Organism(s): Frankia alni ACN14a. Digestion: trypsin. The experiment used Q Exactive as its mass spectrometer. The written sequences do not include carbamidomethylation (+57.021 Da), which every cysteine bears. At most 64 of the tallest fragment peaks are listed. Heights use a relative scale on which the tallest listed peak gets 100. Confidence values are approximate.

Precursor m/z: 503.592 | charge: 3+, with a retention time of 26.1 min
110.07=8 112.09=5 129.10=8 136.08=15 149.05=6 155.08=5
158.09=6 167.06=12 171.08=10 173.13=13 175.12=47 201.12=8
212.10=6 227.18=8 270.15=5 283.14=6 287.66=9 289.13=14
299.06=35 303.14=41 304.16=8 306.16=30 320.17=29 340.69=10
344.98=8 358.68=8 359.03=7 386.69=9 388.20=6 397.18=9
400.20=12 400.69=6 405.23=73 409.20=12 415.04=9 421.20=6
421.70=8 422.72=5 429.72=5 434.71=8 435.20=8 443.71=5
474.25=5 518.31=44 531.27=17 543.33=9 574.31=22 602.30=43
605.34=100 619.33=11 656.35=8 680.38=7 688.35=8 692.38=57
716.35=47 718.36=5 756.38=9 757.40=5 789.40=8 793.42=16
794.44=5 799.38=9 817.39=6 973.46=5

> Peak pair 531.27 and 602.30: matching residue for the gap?
The match is alanine (A): gap 71.03, residue mass 71.04.

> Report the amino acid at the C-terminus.
It is arginine (R).

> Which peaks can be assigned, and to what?
y1 +R	175.12
y2 +M	306.16
y3 +V	405.23
y4 +L	518.31
y5 +S	605.34
y6 +S	692.38
y7 +T	793.42
b2 +YR	320.17
b4 +PG	474.25
b5 +G	531.27
b6 +A	602.30
b7 +N	716.35
b7 2+	358.68
b8 +T	817.39
b8 2+	409.20
y1-NH3	158.09
y2-NH3	289.13
y3-NH3	388.20
b2-NH3	303.14
b3-NH3	400.20
b8-H2O	799.38
b9-H2O 2+	443.71
b10-H2O	973.46
a6	574.31
a7	688.35
a8	789.40
internal PG	155.08
internal SL-CO	173.13
internal SL	201.12
internal PGG	212.10
internal PGGA	283.14
internal PGGAN	397.18
immonium R-NH3	112.09
immonium Y	136.08

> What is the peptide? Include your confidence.
YRPGGANTSSLVMR - firm